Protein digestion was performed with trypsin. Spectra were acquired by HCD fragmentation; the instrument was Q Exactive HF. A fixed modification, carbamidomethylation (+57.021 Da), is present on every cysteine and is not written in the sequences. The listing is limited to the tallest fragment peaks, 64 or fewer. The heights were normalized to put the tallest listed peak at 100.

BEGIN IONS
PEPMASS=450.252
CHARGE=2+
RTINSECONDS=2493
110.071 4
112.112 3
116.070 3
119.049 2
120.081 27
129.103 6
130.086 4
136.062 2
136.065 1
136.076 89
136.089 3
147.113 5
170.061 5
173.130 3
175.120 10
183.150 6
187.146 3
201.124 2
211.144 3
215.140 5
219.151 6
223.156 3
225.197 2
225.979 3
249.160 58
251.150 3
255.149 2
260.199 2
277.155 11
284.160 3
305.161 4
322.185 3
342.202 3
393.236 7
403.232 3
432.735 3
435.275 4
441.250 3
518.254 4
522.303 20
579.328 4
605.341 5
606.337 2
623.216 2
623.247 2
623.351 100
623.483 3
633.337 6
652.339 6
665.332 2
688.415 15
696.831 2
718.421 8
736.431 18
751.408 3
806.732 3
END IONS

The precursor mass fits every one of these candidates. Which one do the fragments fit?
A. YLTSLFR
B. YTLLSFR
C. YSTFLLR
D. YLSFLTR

Final answer: A, YLTSLFR. b and y ions matched to peaks: 7 for A, 4 for B, 2 for C and 4 for D.

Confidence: 99%
Annotation: 120.08 [Imm-F], 136.08 [Imm-Y], 173.13 [internal-SL-CO], 175.12 [y1], 187.15 [internal-LT-CO], 201.12 [internal-SL], 215.14 [internal-LT], 249.16 [a2], 277.16 [b2], 305.16 [y2-NH3], 322.19 [y2], 435.28 [y3], 441.25 [precursor-H2O 2+], 522.30 [y4], 605.34 [y5-H2O], 623.35 [y5], 718.42 [y6-H2O], 736.43 [y6]